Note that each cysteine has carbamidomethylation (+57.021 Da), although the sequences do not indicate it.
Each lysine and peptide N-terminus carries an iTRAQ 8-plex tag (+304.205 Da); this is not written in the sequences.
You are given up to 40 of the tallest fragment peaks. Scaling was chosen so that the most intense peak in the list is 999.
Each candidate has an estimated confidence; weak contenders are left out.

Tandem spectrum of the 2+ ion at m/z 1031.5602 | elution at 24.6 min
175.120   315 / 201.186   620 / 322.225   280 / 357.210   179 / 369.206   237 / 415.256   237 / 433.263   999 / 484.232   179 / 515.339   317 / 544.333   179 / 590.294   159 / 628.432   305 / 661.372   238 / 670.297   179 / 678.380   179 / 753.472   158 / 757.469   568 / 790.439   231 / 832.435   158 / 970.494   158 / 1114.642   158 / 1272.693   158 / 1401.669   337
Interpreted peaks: 175.120 y1; 433.263 b1; 515.339 y4; 661.372 b3; 757.469 y6; 790.439 b4; 1401.669 y13
Top hit: QLDEASGANDEIVQLR
P(correct): 90%
Also possible: n/a
Molecular formula: C79[13C]7H144N25[15N]O32
Error: +20.0 ppm
Share of listed intensity explained: 46%
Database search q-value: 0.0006
Protein match: Citron rho-interacting kinase (Cit, E9PSL7)
Neutral mass: 2061.106 Da
Residues the ladder does not order: L2-D3, A5-D10, E11-I12, V13-L15

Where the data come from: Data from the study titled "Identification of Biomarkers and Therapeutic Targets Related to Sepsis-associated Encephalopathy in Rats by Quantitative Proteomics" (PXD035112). Species sampled: Rattus norvegicus. The study looks for brain proteins altered in sepsis-associated encephalopathy in a rat model. Rats got cecal ligation and puncture (CLP) or sham surgery, whole brains were taken 24 h later, and pooled brain lysates from both groups were compared by isobaric-labelled quantitative proteomics. Sample details: strain: Sprague-Dawley; material: whole brain tissue; time: 24 h after surgery; mixed groups: cecal ligation and puncture sepsis and sham surgery. The sample was digested using trypsin. The spectra were recorded on TripleTOF 5600.